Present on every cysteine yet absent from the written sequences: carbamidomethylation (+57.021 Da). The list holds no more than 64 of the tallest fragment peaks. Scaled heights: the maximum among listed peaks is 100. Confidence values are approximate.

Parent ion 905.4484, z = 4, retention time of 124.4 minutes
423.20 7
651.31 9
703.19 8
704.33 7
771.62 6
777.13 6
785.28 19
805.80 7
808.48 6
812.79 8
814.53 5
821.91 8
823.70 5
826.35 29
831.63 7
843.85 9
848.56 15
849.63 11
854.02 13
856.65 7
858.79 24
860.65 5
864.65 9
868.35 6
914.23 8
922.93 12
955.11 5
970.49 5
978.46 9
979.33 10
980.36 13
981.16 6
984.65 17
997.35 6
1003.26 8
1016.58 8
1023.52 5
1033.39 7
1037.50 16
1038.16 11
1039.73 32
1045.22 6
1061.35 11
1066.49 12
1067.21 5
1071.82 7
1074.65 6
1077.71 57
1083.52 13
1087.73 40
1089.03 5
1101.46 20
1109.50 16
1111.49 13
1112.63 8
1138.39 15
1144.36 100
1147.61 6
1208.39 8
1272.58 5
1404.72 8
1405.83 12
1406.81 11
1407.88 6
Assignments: 423.20 = y(3), 1405.83 = y(12), 922.93 = y(15)^2, 980.36 = y(16)^2, 1037.50 = y(17)^2, 651.31 = b(5), 978.46 = b(8), 1066.49 = b(27)^3, 1077.71 = b(9) or y(27)^3, 1406.81 = y(12) M+1
Top candidate: [Acetyl]-M[Oxidation]EANFQQAVKKLVNDFEYPTESLREAVKEF (confidence 0.90)
Theoretical neutral mass: 3617.7712 Da | Precursor mass error: -1.9 ppm | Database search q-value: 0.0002 | Observed mass: 3617.764 Da | Residues whose order the peaks leave open: M1-F5, Q6-A8, V9-V13, F16-Y18, P19-V27, K28-F30

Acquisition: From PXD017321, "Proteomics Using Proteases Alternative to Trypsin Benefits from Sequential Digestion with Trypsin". Organism(s): Schizosaccharomyces pombe OY26. Mass spectrometer: LTQ Orbitrap Elite. Fragmentation method: CID. MS2 resolution: low (0.5 m/z tolerance).